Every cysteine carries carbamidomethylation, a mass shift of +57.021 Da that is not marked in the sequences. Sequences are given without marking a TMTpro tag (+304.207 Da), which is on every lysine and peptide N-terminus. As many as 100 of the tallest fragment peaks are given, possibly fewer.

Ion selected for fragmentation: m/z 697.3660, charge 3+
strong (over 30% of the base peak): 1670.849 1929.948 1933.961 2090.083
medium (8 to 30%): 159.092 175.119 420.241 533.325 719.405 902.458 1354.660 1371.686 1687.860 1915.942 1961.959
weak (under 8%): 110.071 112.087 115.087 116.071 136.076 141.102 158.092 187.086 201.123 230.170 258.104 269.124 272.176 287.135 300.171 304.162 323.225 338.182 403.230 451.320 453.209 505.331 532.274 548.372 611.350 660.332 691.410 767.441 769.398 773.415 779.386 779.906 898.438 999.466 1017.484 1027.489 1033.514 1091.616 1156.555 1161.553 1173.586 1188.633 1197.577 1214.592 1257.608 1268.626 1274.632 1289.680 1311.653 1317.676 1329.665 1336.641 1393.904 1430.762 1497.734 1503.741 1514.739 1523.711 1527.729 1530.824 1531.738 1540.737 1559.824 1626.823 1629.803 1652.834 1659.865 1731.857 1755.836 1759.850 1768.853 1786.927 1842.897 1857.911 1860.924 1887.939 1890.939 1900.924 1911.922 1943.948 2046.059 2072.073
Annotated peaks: 175.119 (y1 +R), 304.162 (y2 +E), 403.230 (y3 +V), 532.274 (y4 +E), 660.332 (y5 +Q), 773.415 (y6 +I), 902.458 (y7 +E), 1017.484 (y8 +D), 1173.586 (y9 +R), 1274.632 (y10 +T), 1371.686 (y11 +P), 779.386 (y12++ +W), 1670.849 (y13 +I), 420.241 (b1 +D), 533.325 (b2 +I), 719.405 (b3 +W), 1188.633 (b7), 1317.676 (b8 +E), 1430.762 (b9 +I), 779.906 (b10++ +Q), 1687.860 (b11 +E), 1786.927 (b12 +V), 158.092 (y1-NH3), 287.135 (y2-NH3), 999.466 (y8-H2O), 1156.555 (y9-NH3), 1257.608 (y10-NH3), 1354.660 (y11-NH3), 1540.737 (y12-NH3), 1652.834 (y13-H2O), 505.331 (a2), 691.410 (a3), 1289.680 (a8), 1659.865 (a11), 2090.083 (p), 272.176 (internal IW-CO), 300.171 (internal IW), 112.087 (R-NH3 immonium), 159.092 (W immonium)
Suggested sequence: DIWPTRDEIQEVER
Probability: 0.99
PTMs: only the fixed ones; Monoisotopic mass: 2089.0765 Da; Bond coverage: 13 of 13; Source protein: Cytoplasmic aconitate hydratase (Aco1, Q63270); Residues the ladder does not order: none

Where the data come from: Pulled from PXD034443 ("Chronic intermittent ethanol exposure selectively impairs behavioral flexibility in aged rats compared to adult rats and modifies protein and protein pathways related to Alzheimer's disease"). Derived from Rattus norvegicus. Conditions of this sample: material: hippocampus; time: young adult (8 weeks old at start); tmt mix: ethanol gavage and water gavage rats; fraction: 16. Proteins were proteolysed with trypsin. Data were collected on Q Exactive HF.